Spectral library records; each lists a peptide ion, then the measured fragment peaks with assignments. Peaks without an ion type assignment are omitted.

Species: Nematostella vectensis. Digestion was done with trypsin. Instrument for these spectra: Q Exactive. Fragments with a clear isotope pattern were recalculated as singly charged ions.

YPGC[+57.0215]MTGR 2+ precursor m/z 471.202
70.066 -> 39 [imm(P)]
104.053 -> 9 [imm(M)]
127.086 -> 4 [internal-PG-CO]
136.076 -> 48 [imm(Y)]
155.082 -> 8 [internal-PG]
175.119 -> 1 [y1]
205.101 -> 4 [internal-MT-CO]
233.096 -> 1 [internal-MT]
233.128 -> 8 [a2]
261.123 -> 4 [b2]
312.632 -> 3 [y5++]
315.111 -> 3 [internal-PGC[+57.0215]]
333.188 -> 5 [y3]
464.229 -> 9 [y4]
624.259 -> 7 [y5]
681.281 -> 26 [y6]
778.332 -> 100 [y7]
941.395 -> 10 [prec]
Assignment confidence: confident, 99%